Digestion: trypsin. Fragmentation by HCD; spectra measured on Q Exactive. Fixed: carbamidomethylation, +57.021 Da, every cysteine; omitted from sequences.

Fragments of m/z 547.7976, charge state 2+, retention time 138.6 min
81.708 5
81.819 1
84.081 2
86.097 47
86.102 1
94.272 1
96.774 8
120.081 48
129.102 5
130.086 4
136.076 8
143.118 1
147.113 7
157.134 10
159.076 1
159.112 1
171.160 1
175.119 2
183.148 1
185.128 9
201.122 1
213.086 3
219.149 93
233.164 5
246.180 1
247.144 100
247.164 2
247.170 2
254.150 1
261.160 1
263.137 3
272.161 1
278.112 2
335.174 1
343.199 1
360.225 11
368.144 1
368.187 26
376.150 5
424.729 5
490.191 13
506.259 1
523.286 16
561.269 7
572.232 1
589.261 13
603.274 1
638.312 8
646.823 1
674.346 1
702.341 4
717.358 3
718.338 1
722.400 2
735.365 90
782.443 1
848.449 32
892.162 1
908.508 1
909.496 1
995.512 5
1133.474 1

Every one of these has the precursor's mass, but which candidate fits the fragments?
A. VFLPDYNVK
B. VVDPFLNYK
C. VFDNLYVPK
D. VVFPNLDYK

The answer is A. Matched b and y ions per candidate: 11 for A, 2 for B, 5 for C and 2 for D.

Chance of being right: 0.99
Peak assignments: imm(K-NH3) = 84.081, imm(L/I) = 86.097, imm(F) = 120.081, y1-H2O = 129.102, y1-NH3 = 130.086, imm(Y) = 136.076, y1 = 147.113, internal PD = 213.086, a2 = 219.149, internal FL-CO = 233.164, y2 = 246.180, b2 = 247.144, internal FL = 261.160, internal YN = 278.112, y3-NH3 = 343.199, b3 = 360.225, y6^2 = 368.187, internal PDY = 376.150, y7^2 = 424.729, internal PDYN = 490.191, y4-NH3 = 506.259, y4 = 523.286, internal PDYNV = 589.261, y5 = 638.312, b6-H2O = 717.358, y6-NH3 = 718.338, b6 = 735.365, y7 = 848.449, y8 = 995.512